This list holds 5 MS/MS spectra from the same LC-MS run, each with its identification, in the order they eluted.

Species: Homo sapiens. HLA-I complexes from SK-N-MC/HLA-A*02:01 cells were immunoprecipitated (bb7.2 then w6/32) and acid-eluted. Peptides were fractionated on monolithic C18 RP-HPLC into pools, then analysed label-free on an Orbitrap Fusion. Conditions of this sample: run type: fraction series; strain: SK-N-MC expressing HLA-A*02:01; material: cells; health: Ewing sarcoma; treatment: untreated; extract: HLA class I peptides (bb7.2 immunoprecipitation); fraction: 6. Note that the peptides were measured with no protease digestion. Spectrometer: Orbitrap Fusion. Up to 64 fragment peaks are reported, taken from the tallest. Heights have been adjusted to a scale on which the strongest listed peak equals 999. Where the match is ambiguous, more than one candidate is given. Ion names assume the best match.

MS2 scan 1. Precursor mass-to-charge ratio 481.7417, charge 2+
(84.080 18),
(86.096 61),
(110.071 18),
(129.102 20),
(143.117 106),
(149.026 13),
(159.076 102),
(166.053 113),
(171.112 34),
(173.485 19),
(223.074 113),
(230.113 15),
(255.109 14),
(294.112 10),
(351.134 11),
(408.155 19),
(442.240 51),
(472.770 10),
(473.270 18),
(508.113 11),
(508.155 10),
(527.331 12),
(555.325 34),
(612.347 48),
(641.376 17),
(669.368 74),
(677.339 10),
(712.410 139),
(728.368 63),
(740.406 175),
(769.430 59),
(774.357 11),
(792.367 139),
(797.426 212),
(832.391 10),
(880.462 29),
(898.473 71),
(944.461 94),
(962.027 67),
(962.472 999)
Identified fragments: 86.10 imm L/I, 143.12 a2, 159.08 y2-CH4SO, 166.05 y1, 171.11 b2, 223.07 y2, 230.11 y3-CH4SO, 294.11 y3, 351.13 y4, 408.16 y5, 442.24 b4, 527.33 a5, 555.33 b5, 612.35 b6, 641.38 a7, 669.37 b7, 677.34 y7, 712.41 a8, 728.37 y8-CH4SO, 740.41 b8, 769.43 a9, 774.36 y8-H2O, 792.37 y8, 797.43 b9, 962.47 p
Sequence: GIDRLGGAGM(+15.99)
Confidence: 99%
Protein match: Heterogeneous nuclear ribonucleoprotein M (HNRNPM, P52272) | Location: 407-416 | Order not shown by the fragments: G1-I2

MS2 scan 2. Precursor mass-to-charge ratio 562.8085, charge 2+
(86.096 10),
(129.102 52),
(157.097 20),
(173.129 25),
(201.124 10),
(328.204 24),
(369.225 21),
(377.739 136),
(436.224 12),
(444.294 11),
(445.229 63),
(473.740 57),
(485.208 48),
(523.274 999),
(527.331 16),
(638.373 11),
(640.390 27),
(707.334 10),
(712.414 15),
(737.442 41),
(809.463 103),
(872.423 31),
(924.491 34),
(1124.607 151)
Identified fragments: 86.10 imm L/I, 173.13 a2, 201.12 b2, 527.33 y5, 712.41 y7, 809.46 y8, 924.49 y9, 1124.61 p
Sequence: SLDPGQGPVRV
Confidence: 90%
Protein match: NADPH-dependent diflavin oxidoreductase 1 (NDOR1, Q9UHB4) | Location: 424-434 | Order not shown by the fragments: S1-L2, G5-Q6, G7-V11

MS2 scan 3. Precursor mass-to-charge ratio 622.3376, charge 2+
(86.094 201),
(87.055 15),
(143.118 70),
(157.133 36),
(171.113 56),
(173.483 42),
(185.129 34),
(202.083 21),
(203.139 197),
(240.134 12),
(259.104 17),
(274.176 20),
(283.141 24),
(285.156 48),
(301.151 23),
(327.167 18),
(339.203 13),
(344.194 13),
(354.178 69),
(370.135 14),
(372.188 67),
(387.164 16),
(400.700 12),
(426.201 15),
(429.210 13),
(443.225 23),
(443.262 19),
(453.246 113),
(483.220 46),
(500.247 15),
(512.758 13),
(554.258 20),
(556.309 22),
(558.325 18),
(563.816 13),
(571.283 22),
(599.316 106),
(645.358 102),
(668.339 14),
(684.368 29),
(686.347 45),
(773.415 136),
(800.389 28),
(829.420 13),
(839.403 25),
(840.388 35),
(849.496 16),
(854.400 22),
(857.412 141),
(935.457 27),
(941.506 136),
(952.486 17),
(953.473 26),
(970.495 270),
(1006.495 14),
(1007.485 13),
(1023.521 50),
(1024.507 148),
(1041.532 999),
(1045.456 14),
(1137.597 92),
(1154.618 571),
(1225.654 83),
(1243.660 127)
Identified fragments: 87.06 imm N, 143.12 a2, 171.11 b2, 185.13 y2-H2O, 202.08 internal-NS, 203.14 y2, 259.10 internal-SGN, 274.18 y3, 283.14 internal-VNS-H2O, 285.16 b3, 301.15 internal-VNS, 344.19 a4, 354.18 b4-H2O, 372.19 b4, 387.16 internal-QSGN, 429.21 internal-NSVQ, 453.25 b5-H2O, 558.33 y6, 599.32 b6, 645.36 y7, 668.34 b7-H2O, 686.35 b7, 773.42 y8, 829.42 a9, 839.40 b9-H2O, 840.39 b9-NH3, 857.41 b9, 941.51 y10-H2O, 952.49 b10-H2O, 953.47 b10-NH3, 970.50 b10, 1023.52 b11-H2O, 1024.51 b11-NH3, 1041.53 b11, 1137.60 b12-NH3, 1154.62 b12, 1243.66 p
Sequence: AVNSVQSGNLALA
Confidence: 99%
Protein match: Polypyrimidine tract-binding protein 1 (PTBP1, P26599) | Location: 153-165 | Order not shown by the fragments: A1-V2, G8-N9

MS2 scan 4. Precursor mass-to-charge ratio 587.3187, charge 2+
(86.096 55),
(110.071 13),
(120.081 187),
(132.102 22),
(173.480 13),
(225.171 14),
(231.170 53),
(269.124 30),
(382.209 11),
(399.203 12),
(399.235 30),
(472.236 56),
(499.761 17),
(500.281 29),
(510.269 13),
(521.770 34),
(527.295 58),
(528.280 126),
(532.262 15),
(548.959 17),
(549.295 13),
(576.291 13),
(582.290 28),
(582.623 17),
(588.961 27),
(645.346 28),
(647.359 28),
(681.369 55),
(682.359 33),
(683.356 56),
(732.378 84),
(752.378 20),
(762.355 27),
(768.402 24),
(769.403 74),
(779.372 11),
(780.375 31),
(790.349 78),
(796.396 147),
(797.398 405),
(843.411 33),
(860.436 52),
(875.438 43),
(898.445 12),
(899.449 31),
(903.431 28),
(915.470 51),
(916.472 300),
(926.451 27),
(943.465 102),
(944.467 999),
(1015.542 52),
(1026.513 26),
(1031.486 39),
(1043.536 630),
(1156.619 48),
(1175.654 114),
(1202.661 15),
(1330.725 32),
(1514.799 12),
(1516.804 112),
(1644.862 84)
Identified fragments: 86.10 imm L/I, 120.08 imm F, 132.10 y1, 231.17 y2, 382.21 b3-NH3, 399.24 b3, 472.24 b8^2, 500.28 a4, 510.27 b4-H2O, 521.77 b9^2, 528.28 b4, 682.36 b6, 768.40 a7, 779.37 b7-NH3, 796.40 b7, 915.47 a8, 943.47 b8
Sequence: RLEEPGNFVL
Confidence: 99%
Protein match: Nesprin-2 (SYNE2, Q8WXH0) | Location: 1277-1286 | Order not shown by the fragments: R1-E3, P5-G6

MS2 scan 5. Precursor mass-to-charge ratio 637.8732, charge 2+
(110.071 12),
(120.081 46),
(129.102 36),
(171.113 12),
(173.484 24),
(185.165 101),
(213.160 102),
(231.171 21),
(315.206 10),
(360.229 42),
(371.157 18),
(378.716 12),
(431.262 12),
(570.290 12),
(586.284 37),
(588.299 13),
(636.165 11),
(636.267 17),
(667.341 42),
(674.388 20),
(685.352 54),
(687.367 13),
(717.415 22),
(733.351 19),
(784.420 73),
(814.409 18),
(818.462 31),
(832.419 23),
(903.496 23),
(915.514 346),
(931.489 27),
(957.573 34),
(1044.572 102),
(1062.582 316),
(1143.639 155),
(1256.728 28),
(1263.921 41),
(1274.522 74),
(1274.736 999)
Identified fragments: 120.08 imm F, 185.17 a2, 213.16 b2, 231.17 y2, 360.23 b3, 371.16 internal-PTGD, 586.28 internal-PTGDSK, 717.42 y7, 818.46 y8, 915.51 y9, 1044.57 b10, 1062.58 y10, 1143.64 b11, 1274.74 p
Sequence: VIFPTGDSKVVL
Confidence: 99%
Protein match: DNA-directed RNA polymerase II subunit RPB1 (POLR2A, P24928) | Location: 968-979 | Order not shown by the fragments: V1-I2, G6-V10